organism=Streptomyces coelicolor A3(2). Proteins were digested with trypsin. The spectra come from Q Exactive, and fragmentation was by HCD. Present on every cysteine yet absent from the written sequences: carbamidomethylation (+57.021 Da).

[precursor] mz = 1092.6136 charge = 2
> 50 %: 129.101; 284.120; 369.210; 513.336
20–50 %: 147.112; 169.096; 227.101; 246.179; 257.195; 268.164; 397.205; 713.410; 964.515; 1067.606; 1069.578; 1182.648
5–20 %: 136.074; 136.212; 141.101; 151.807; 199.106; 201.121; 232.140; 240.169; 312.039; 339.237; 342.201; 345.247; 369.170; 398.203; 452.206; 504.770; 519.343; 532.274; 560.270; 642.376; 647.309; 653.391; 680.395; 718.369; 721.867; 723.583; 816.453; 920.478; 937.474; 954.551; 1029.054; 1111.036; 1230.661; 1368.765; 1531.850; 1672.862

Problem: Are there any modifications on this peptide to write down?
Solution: No, there is none to report.

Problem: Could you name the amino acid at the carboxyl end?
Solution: Lysine (K)

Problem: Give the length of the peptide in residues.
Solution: It has 20 residues.

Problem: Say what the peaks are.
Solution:
- 147.112: y1+ +K
- 246.179: y2+ +V
- 345.247: y3+ +V
- 513.336: y5+ +PA
- 642.376: y6+ +E
- 713.410: y7+ +A
- 954.551: y9+ +LQ
- 1069.578: y10+ +D
- 1368.765: y13+ +SVI
- 964.515: y18++
- 257.195: b2+ +KK
- 653.391: b6+
- 816.453: b7+ +Y
- 1230.661: b11+
- 920.478: b17++
- 129.101: y1-H2O+
- 240.169: b2-NH3+
- 268.164: int. PAV
- 284.120: int. PEG
- 342.201: int. IDL
- 397.205: int. PEGI
- 560.270: int. PEGIY
- 136.074: imm(Y)

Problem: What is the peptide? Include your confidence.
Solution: KKPEGIYSVIDLQAEPAVVK
Probability correct: 99%

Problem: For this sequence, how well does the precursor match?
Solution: Compared with the calculated m/z (1092.6174), the error amounts to -3.4 ppm.

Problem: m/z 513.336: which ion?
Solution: At m/z 513.336 the ion is y5+, which denotes the last 5 residues (PAVVK), charge 1+.